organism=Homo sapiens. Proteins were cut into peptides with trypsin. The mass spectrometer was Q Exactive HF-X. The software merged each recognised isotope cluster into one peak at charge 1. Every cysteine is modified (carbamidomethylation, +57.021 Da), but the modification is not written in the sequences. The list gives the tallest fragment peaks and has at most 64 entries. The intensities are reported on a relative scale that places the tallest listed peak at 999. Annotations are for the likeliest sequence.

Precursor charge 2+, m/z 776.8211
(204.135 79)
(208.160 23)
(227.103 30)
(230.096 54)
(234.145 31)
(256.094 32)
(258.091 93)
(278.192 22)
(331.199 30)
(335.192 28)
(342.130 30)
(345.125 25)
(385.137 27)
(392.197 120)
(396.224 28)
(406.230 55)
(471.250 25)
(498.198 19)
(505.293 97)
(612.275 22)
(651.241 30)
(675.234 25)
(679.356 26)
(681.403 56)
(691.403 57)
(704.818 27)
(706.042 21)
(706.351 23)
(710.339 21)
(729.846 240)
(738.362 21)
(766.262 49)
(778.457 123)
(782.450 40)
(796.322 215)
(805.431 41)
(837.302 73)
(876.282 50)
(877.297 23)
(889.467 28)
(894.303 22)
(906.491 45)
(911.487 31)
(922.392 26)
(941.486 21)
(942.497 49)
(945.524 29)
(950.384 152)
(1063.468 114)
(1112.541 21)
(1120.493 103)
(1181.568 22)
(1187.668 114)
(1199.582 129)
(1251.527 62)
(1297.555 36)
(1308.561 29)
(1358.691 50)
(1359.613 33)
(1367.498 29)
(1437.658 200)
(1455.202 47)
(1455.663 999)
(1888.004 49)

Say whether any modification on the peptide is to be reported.
Modified: yes (phosphorylation on S2).

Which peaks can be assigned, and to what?
y(2)	204.14
y(4)	392.20
y(9)	941.49
y(9)++	471.25
y(11)	1199.58
y(11)-H2O	1181.57
b(3)-H3PO4	256.09
b(4)-H3PO4	385.14
b(6)-H3PO4	651.24
b(7)-H3PO4	766.26
b(8)-H3PO4	837.30
b(9)-H3PO4	950.38
b(10)-H3PO4	1063.47
b(11)-H3PO4	1120.49
b(12)-H3PO4	1251.53
b(13)-H3PO4	1308.56

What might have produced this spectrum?
* GS[Phospho]EEEHDALIGMGK | 0.99

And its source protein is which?
Trinucleotide repeat-containing gene 18 protein (TNRC18, O15417), residues 1578 to 1591.

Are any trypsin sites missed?
No.